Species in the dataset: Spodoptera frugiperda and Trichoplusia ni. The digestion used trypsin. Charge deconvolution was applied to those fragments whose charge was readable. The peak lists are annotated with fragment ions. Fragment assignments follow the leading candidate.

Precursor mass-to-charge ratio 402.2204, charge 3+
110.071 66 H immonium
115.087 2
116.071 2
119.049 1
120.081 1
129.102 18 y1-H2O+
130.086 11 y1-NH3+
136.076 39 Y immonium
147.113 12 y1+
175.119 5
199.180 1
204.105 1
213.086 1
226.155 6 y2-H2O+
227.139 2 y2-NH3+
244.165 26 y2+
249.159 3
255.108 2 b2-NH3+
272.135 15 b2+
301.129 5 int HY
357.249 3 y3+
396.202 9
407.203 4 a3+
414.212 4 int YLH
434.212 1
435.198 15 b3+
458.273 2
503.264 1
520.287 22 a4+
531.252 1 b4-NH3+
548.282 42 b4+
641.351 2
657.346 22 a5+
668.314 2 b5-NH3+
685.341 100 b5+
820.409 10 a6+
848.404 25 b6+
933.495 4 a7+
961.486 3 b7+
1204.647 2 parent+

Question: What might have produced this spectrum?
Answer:
1) RDYLHYLPK 99%

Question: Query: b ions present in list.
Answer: b2, b3, b4, b5, b6 and b7.

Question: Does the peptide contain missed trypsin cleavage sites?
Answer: The count is 1, after R1.